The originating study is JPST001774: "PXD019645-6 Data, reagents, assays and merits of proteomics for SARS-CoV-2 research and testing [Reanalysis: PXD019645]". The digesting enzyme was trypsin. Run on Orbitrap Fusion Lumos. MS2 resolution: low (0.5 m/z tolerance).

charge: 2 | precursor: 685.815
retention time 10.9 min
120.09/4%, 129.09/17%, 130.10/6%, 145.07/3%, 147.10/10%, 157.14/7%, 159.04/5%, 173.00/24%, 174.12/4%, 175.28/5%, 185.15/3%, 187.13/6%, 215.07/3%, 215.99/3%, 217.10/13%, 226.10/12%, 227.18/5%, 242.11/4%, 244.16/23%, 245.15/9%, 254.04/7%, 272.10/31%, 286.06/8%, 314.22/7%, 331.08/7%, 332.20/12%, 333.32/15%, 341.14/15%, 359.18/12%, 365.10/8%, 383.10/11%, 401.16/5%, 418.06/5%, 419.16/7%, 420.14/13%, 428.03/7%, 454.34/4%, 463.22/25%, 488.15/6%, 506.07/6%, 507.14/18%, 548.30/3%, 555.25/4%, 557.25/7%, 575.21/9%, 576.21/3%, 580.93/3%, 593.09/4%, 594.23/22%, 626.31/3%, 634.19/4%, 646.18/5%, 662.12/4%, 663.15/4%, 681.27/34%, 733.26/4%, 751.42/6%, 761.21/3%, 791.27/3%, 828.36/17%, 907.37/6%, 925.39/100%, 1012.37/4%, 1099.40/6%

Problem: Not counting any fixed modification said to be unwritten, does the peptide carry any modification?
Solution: Modifications to report: none.

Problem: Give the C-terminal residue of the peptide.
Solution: Lysine, K.

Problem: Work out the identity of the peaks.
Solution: 120.09: immonium F, 129.09: y1-H2O, 145.07: a2, 147.10: y1, 159.04: immonium W, 173.00: b2, 244.16: a3, 254.04: b3-H2O, 272.10: b3, 331.08: a4, 332.20: y6-H2O 2+, 333.32: y2, 341.14: b4-H2O, 359.18: b4, 418.06: a5, 420.14: y3, 463.22: y8 2+, 507.14: y4, 594.23: y5, 681.27: y6, 828.36: y7, 907.37: y8-H2O, 925.39: y8, 1012.37: y9, 1099.40: y10

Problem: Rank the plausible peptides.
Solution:
  DGVSSPFSSSSWK (prob. 0.99)

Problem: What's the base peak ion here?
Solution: The peak at m/z 925.39 comes from y8, that is, the last 8 residues (PFSSSSWK), charge 1+.

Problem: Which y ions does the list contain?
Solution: y1, y2, y3, y4, y5, y6, y7, y8, y9 and y10.

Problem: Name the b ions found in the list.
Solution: b2, b3 and b4.

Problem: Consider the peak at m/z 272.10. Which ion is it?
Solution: Ion: b3. m/z: 272.10. Corresponds to the first 3 residues (DGV), charge 1+.